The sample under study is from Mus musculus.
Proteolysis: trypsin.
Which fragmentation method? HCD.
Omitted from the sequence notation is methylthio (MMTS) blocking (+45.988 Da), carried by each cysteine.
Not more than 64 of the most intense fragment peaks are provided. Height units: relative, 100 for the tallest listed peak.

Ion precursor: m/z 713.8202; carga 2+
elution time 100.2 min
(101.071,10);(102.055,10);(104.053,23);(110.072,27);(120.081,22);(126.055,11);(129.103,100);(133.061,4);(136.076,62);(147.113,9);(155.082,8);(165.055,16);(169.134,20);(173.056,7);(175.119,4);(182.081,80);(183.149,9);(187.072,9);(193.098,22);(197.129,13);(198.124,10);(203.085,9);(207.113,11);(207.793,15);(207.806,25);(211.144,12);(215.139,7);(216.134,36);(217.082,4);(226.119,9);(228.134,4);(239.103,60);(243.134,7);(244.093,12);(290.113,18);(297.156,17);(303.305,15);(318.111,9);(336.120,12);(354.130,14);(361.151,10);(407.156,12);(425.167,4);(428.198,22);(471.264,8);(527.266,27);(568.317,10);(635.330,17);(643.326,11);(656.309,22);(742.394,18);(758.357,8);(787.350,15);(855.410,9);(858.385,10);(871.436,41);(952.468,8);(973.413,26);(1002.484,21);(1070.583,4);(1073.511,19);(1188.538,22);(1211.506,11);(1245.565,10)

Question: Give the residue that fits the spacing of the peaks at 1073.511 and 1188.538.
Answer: The separation is 115.027, consistent with aspartate (D) at residue mass 115.027.

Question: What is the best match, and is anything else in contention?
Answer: SKPGAAMVEMADGY - 99%

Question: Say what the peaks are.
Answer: 102.055 [immonium E], 104.053 [immonium M], 136.076 [immonium Y], 155.082 [internal-PG], 173.056 [internal-DG], 182.081 [y1], 187.072 [internal-AD], 198.124 [b2-H2O], 203.085 [internal-AM], 216.134 [b2], 226.119 [internal-PGA], 239.103 [y2], 244.093 [internal-ADG], 297.156 [internal-PGAA], 318.111 [internal-MAD], 336.120 [y3-H2O], 354.130 [y3], 407.156 [y4-H2O], 425.167 [y4], 428.198 [internal-PGAAM], 527.266 [internal-PGAAMV], 643.326 [b7], 742.394 [b8], 871.436 [b9], 1002.484 [b10], 1073.511 [b11], 1188.538 [b12], 1211.506 [y12], 1245.565 [b13]

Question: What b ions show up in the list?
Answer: b2, b7, b8, b9, b10, b11, b12 and b13.

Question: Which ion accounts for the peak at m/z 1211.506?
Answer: m/z 1211.506 represents y12, namely the last 12 residues (PGAAMVEMADGY), charge 1+.

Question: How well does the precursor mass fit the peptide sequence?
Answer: Using the theoretical m/z of 713.8207, one obtains an error of -0.7 ppm.

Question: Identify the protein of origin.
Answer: Heterogeneous nuclear ribonucleoprotein L (Hnrnpl, Q8R081), residues 414 to 427.